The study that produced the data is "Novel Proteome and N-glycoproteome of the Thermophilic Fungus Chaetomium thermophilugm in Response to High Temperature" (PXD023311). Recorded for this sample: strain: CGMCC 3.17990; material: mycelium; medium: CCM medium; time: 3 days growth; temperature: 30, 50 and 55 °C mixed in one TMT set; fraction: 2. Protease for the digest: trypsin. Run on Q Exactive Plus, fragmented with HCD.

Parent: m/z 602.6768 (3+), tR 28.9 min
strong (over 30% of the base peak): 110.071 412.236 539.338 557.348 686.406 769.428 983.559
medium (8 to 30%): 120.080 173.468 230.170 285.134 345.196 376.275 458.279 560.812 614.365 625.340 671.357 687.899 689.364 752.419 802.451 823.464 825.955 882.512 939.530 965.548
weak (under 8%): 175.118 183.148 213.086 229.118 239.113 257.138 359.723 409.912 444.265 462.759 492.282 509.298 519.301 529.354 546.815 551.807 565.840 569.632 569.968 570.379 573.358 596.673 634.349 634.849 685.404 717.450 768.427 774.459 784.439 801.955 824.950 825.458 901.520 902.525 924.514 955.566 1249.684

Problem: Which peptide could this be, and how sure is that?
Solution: (+229.16)-DLVPDLTHFYK(+229.16) (0.99)

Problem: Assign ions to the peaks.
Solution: 686.406 y3, 539.338 y2, 557.348 b3, 769.428 b5, 110.071 H immonium, 983.559 b7, 412.236 y4(2+), 823.464 y4, 882.512 b6, 965.548 b7-18, 376.275 y1, 458.279 b2, 560.812 b8(2+), 120.080 F immonium, 230.170 intact tag, 625.340 y8(2+), 345.196 b1, 285.134 int(HF), 519.301 y6(2+), 924.514 y5, 213.086 int(PD), 551.807 b8-18(2+), 596.673 prec-18(3+), 462.759 y5(2+), 1249.684 y8, 529.354 a3, 239.113 int(TH), 257.138 int(HF-28), 229.118 int(DL), 634.849 b9(2+) iso1, 634.349 b9(2+), 955.566 a7

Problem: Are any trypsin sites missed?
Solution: Zero.

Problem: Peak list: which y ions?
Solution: y1, y2, y3, y4, y5, y6 and y8.

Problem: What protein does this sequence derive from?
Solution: Succinate dehydrogenase [ubiquinone] iron-sulfur subunit, mitochondrial (CTHT_0054850, G0SBU7, Chaetomium thermophilum), residues 154 to 164.